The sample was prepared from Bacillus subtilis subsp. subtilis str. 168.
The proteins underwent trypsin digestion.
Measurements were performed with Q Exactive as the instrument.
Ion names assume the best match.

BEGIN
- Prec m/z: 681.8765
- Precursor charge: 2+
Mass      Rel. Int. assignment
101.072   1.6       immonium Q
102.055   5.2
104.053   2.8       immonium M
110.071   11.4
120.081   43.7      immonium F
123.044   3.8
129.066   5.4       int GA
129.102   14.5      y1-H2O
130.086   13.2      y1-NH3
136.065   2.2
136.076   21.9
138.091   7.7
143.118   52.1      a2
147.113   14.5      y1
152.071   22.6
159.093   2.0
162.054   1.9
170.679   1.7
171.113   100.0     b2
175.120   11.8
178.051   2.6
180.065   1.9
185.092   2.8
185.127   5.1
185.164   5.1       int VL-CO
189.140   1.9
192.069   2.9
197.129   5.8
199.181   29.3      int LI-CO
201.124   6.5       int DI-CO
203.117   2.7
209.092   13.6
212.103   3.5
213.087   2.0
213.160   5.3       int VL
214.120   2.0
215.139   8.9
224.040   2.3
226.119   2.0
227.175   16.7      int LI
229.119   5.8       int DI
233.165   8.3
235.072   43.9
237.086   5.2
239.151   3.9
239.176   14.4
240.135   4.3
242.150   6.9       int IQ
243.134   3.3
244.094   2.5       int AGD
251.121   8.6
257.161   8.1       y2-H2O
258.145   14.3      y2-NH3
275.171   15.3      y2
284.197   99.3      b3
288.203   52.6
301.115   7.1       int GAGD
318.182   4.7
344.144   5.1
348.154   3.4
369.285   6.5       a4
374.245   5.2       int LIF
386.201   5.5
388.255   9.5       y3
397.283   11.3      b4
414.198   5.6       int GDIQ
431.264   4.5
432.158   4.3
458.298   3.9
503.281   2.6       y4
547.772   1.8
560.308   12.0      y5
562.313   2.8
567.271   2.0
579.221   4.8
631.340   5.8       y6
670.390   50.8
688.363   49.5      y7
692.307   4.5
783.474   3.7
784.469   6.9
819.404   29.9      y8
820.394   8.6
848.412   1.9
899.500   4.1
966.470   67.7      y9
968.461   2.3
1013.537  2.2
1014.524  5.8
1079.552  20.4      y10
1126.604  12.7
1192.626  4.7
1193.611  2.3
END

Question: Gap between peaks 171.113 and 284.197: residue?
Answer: Observed difference: 113.084. Matching residue: leucine or isoleucine (L/I). Residue mass: 113.084.

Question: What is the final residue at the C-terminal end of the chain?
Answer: That is lysine (K).

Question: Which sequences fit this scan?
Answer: AVLIFMGAGDIQK, probability 0.99